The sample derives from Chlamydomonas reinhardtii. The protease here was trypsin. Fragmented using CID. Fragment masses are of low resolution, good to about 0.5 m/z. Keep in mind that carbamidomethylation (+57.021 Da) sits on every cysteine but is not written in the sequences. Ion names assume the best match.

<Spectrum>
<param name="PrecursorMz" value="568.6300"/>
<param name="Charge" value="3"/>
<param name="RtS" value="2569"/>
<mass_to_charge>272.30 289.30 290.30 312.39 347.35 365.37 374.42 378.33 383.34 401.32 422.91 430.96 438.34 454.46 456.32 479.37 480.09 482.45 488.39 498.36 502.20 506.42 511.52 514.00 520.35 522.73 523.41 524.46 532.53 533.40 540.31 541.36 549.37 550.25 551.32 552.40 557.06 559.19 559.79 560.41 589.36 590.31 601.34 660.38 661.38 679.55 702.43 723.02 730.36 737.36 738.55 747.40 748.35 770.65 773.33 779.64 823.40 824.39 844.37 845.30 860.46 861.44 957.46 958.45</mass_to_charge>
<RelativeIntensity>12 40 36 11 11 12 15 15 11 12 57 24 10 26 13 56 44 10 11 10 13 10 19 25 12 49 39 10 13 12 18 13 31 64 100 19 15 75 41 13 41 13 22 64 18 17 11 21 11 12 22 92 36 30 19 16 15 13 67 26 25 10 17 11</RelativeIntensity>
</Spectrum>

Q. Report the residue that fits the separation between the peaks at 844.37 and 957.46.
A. Subtraction gives 113.09, which matches the residue mass of leucine or isoleucine (L/I) (113.08).

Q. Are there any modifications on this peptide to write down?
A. No, there is none to report.

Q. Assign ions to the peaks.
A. 747.40: y7 | 844.37: b9 | 660.38: y6 | 422.91: b9^2 | 479.37: b10^2 | 522.73: b11^2 | 589.36: y5 | 748.35: y7 iso1 | 549.37: b12-18^2 | 845.30: b9 iso1 | 860.46: y8 | 430.96: y8^2 | 601.34: b6 | 723.02: b15^2 | 773.33: b8 | 661.38: y6 iso1 | 679.55: b14^2 | 957.46: b10 | 779.64: b16^2 or y15-18^2 | 378.33: b8-18^2 | 590.31: y5 iso1 | 958.45: b10 iso1 | 347.35: y3 | 730.36: y7-17 | 702.43: b7 | 861.44: y8 iso1

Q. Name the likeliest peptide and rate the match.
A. AGCQALTAAISANQSLK
Reliability: secure, 99%

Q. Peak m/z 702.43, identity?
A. The signal at m/z 702.43 corresponds to b7, namely the first 7 residues (AGCQALT), charge 1+.

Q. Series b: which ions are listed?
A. b6, b7, b8, b9, b10, b11, b14 and b15.

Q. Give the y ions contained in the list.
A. y3, y5, y6, y7 and y8.